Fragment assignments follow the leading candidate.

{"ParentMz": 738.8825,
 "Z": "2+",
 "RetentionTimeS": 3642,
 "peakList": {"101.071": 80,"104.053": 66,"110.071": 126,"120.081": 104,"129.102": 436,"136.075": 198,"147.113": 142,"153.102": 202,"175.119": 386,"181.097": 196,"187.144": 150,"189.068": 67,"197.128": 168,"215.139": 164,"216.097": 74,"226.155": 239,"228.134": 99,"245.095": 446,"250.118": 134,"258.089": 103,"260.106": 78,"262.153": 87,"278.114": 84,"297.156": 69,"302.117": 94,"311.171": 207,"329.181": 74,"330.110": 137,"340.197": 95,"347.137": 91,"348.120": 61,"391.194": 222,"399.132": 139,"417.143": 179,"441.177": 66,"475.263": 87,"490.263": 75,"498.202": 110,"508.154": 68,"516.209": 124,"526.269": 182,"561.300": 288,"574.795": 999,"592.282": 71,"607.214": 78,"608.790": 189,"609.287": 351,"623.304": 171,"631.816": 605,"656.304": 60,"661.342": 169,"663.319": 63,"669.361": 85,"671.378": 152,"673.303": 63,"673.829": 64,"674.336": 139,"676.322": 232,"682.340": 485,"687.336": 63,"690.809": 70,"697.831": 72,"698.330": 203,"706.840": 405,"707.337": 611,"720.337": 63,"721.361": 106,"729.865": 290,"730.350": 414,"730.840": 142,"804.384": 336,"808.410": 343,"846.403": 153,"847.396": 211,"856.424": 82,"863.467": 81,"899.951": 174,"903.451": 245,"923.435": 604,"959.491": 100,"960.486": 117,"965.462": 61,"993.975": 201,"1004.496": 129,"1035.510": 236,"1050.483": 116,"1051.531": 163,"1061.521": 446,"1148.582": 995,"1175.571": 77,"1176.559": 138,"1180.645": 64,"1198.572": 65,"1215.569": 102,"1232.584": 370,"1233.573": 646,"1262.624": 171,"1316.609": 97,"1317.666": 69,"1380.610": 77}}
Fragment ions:
ion	m/z
y1	175.119
y2	262.153
y4	475.263
y5	661.342
y6	808.410
y7	923.435
y8	1051.531
y8^2	526.269
y9	1148.582
y9^2	574.795
y10	1262.624
y10^2	631.816
y11^2	682.340
b2	215.139
b3	329.181
b6	669.361
y10-NH3^2	623.304
y11-NH3^2	673.829
b2-H2O	197.128
b3-H2O	311.171
a2	187.144
internal NPK	340.197
internal KDF	391.194
imm(F)	120.081
Peptide: ITNPKDFWNVSR (near certain)
Modified residues: none | Formula: C67H101N19O19 | Calculated monoisotopic mass: 1475.7521 Da | Error: -1.1 ppm | Share of listed intensity explained: 35% | Cleavages seen: 10 of 11 | Order not fixed by the main ion series: N9-V10

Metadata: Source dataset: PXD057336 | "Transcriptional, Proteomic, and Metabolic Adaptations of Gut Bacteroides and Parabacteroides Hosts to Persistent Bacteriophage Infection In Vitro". The peptides result from digestion with trypsin. MS/MS on Orbitrap Exploris 480, fragmentation by HCD.